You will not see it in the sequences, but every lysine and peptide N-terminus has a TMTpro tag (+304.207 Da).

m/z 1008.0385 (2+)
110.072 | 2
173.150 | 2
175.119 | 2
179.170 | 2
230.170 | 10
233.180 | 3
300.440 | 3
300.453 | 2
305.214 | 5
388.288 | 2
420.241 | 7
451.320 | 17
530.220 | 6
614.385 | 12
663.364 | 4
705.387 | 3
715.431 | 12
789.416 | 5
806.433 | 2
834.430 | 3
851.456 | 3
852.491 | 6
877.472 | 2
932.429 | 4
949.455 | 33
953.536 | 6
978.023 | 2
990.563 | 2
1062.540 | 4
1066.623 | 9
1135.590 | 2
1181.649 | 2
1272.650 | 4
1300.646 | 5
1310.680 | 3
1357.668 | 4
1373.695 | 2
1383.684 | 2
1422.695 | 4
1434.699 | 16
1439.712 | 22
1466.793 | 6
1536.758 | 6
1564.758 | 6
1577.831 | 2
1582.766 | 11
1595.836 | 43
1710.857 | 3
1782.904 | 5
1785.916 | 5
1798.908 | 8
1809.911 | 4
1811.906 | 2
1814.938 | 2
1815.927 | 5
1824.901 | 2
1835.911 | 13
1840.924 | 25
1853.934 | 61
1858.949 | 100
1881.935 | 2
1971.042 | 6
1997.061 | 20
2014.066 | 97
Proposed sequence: DEREDITHTYK - very strong
Modifications: only the fixed ones; Molecular formula: C75[13C]14H141N19[15N]4O29; Mass error: +0.4 ppm; Share of listed intensity explained: 32%; Bonds covered: 10 of 10; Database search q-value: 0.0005; Protein: Protein-glutamine gamma-glutamyltransferase 2 (TGM2, P21980); Location: 434-444
What each peak is: 451.320 y_1, 614.385 y_2, 715.431 y_3, 852.491 y_4, 953.536 y_5, 1066.623 y_6, 1181.649 y_7, 1310.680 y_8, 1466.793 y_9, 1595.836 y_10, 420.241 b_1, 705.387 b_3, 834.430 b_4, 949.455 b_5, 1062.540 b_6, 1300.646 b_8, 1564.758 b_10, 1577.831 y_10-H2O, 789.416 y_10-H2O++, 932.429 b_5-NH3, 1383.684 b_9-H2O, 806.433 a_4, 1272.650 a_8, 1536.758 a_10, 530.220 int(ERED), 110.072 Imm-H, 305.214 tag ion

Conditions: Species: Homo sapiens. enzyme=trypsin. The instrument was Q Exactive HF-X. Charge deconvolution was applied to those fragments whose charge was readable.